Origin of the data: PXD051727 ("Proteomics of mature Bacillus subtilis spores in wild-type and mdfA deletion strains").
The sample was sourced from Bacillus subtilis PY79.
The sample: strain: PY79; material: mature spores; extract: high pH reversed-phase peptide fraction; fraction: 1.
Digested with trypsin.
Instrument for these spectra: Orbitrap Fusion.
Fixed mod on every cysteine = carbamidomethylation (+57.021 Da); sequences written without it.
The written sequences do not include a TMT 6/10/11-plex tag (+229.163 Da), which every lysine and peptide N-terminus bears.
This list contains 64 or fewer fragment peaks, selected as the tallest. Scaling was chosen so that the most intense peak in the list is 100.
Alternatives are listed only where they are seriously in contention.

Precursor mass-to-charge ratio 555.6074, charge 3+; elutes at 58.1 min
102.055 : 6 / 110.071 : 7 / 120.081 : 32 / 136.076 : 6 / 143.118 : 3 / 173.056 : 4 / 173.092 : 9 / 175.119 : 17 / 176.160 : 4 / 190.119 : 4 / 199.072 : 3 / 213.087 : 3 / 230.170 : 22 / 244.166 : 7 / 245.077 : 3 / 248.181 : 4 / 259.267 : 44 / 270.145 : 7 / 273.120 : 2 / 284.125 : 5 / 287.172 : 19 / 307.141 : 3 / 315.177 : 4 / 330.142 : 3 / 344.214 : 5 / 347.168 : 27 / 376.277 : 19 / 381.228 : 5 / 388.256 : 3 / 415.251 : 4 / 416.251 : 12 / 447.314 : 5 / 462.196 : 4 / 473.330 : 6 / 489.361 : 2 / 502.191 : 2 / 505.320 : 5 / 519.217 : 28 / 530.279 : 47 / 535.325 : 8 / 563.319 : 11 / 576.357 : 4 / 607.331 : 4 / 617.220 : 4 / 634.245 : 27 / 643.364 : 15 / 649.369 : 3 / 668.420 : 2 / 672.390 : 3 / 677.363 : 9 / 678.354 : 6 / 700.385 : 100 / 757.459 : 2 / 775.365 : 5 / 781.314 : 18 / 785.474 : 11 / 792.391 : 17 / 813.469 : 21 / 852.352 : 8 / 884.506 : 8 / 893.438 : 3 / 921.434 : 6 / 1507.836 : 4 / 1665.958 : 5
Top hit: NADLGLAFDGDGDR
P(correct): 60%
Could also be: NADIGLAFDGDGDR [35%]
The I/L forms fit the peaks equally well.
Precursor neutral mass: 1663.800 Da
Labelled peaks (first sequence): immonium F (120.08) | int. DG (173.06) | y1 (175.12) | cleaved tag (230.17) | y2-NH3 (273.12) | y3-NH3 (330.14) | b1 (344.21) | y3 (347.17) | b2 (415.25) | y4 (462.20) | y5-NH3 (502.19) | y5 (519.22) | b3 (530.28) | y6-NH3 (617.22) | y6 (634.25) | b4 (643.36) | a5 (672.39) | b5 (700.39) | y7 (781.31) | a6 (785.47) | b6 (813.47) | y8 (852.35) | b7 (884.51)